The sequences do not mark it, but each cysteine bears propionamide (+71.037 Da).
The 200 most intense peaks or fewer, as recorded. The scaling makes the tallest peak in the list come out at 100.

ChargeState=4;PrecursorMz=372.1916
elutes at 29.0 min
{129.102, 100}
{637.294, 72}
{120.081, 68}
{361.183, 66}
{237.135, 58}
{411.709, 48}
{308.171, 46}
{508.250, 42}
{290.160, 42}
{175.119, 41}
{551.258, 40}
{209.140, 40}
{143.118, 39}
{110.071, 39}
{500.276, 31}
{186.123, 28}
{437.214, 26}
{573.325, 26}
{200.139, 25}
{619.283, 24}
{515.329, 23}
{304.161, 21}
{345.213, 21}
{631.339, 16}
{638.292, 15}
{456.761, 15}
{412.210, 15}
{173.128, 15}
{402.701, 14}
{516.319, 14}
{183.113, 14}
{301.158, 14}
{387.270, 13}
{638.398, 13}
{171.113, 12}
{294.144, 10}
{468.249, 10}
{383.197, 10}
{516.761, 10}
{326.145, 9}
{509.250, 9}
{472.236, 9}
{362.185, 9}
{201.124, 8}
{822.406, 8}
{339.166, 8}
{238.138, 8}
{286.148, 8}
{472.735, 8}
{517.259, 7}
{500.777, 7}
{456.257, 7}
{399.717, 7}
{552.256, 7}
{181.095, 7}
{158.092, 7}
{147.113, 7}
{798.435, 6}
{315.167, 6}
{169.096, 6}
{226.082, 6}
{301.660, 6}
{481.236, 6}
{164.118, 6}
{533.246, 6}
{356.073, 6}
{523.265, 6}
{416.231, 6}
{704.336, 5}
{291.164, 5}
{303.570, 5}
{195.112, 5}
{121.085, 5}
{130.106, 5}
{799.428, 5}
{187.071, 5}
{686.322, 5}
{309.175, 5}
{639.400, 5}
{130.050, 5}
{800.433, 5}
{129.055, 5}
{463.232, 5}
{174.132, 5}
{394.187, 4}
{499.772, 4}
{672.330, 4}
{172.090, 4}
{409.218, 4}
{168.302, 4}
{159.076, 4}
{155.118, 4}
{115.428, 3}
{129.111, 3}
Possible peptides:
#1 HVAENLGKEFGER - confident, 99%
Calculated monoisotopic mass: 1484.7372 Da | Matched intensity: 64% | Bonds covered: 11 of 12 | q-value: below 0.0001 | Protein: enoyl-CoA hydratase (HADHA, A0A3Q1NDR1) | Protein's organism: Bos taurus | Stretches of unproven order: H1-V2
Fragment matches: 175.119 is y1 | 304.161 is y2 | 361.183 is y3 | 181.095 is y3++ | 508.250 is y4 | 637.294 is y5 | 383.197 is y6++ | 822.406 is y7 | 411.709 is y7++ | 468.249 is y8++ | 237.135 is b2 | 308.171 is b3 | 437.214 is b4 | 551.258 is b5 | 158.092 is y1-NH3 | 286.148 is y2-H2O | 172.090 is y3-H2O++ | 619.283 is y5-H2O | 402.701 is y7-H2O++ | 516.761 is y9-NH3++ | 290.160 is b3-H2O | 533.246 is b5-H2O | 704.336 is b7-NH3 | 416.231 is b8-H2O++ | 481.236 is b9-NH3++ | 209.140 is a2 | 409.218 is a4 | 523.265 is a5 | 143.118 is internal VA-CO | 159.076 is internal GE-CO | 171.113 is internal VA | 186.123 is internal GK | 187.071 is internal GE | 315.167 is internal GKE | 110.071 is imm. H | 120.081 is imm. F | 121.085 is imm. F 13C | 238.138 is b2 13C | 291.164 is b3-H2O 13C | 309.175 is b3 13C | 362.185 is y3 13C | 412.210 is y7++ 13C | 509.250 is y4 13C | 517.259 is y9-NH3++ 13C | 638.292 is y5 13C

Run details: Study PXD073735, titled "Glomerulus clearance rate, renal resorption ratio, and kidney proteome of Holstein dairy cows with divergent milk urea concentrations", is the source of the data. Biological source: Bos taurus. Recorded for this sample: strain: German Holstein; material: kidney cortex and medulla; medium: total mixed ration, 15% crude protein. Digested with trypsin. For these measurements the instrument was Q Exactive HF.